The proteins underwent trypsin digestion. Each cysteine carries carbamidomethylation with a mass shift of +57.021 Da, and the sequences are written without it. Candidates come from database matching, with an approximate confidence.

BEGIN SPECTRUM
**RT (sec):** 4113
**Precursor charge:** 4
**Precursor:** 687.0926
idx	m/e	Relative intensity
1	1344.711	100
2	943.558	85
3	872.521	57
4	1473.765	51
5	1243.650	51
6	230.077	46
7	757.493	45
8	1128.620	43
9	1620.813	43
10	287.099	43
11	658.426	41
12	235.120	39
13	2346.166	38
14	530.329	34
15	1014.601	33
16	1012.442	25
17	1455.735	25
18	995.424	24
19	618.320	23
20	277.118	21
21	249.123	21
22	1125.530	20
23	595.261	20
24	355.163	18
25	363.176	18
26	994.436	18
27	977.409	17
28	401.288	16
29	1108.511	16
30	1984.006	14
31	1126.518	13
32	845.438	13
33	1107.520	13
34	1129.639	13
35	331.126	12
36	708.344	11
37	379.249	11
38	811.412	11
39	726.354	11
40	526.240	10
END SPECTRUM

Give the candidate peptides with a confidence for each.
DNGLPHQYSLFETDNAADVKELIR
Confidence: firm, 99%
Alternative assignments: none found

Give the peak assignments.
230.08 = b2+, 235.12 = internal-PH, 249.12 = internal-FE-CO, 277.12 = internal-FE, 287.10 = b3+, 331.13 = internal-TDN, 363.18 = internal-PHQ, 379.25 = y6++, 401.29 = y3+, 526.24 = internal-PHQY, 530.33 = y4+, 658.43 = y5+, 726.35 = internal-PHQYSL, 757.49 = y6+, 872.52 = y7+, 943.56 = y8+, 994.44 = b9-H2O+, 995.42 = b9-NH3+, 1012.44 = b9+, 1014.60 = y9+, 1107.52 = b10-H2O+, 1108.51 = b20++, 1125.53 = b10+, 1243.65 = y11+, 1344.71 = y12+, 1455.74 = y13-H2O+, 1473.77 = y13+, 1620.81 = y14+, 1984.01 = y17+, 2346.17 = y20+

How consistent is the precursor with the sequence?
Calculated m/z: 687.0924; error: +0.3 ppm.